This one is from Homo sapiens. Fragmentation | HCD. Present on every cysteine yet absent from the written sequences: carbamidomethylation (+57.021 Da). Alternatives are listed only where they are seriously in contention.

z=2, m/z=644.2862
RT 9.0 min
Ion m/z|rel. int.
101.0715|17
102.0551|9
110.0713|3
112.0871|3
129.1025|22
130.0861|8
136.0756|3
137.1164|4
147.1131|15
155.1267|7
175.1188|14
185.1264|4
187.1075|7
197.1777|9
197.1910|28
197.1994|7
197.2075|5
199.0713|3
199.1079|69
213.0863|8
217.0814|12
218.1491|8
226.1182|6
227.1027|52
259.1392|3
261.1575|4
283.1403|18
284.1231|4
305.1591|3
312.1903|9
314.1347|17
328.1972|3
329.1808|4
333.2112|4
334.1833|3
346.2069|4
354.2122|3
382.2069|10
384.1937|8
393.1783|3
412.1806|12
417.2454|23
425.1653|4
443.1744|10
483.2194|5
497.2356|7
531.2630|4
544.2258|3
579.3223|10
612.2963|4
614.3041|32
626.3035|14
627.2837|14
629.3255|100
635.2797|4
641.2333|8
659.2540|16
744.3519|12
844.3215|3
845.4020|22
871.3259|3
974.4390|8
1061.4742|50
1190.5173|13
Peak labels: y(1) +K (147.1131), y(2) +A (218.1491), y(3) +Q (346.2069), y(4) +A (417.2454), y(6) +PD (629.3255), y(7) +D (744.3519), y(8) +T (845.4020), y(9) +E (974.4390), y(10) +S (1061.4742), y(11) +E (1190.5173), b(2) +PE (227.1027), b(3) +S (314.1347), b(4) +E (443.1744), b(5) +T (544.2258), b(6) +D (659.2540), b(8) +PD (871.3259), y(1)-18 (129.1025), y(1)-17 (130.0861), y(3)-18 (328.1972), y(3)-17 (329.1808), y(6)-17 (612.2963), b(4)-18 (425.1653), b(6)-18 (641.2333), a(2) (199.1079), precursor-18^2+ (635.2797), int ES-18 (199.0713), int DP (213.0863), int ES (217.0814), int PDA (284.1231), int PDAQ (412.1806), int PDAQA (483.2194), immonium Q (101.0715), immonium E (102.0551)
Assignment: PESETDPDAQAK
Certainty: 0.99
Could also be: n/a
Modified residues: none; Calculated monoisotopic mass: 1286.5626 Da; Error: -3.7 ppm; Intensity explained: 68%; Cleavages seen: 10 of 11; From protein: F-box/WD repeat-containing protein 9 (FBXW9, Q5XUX1); Residues: 20-31; Neutral mass: 1286.558 Da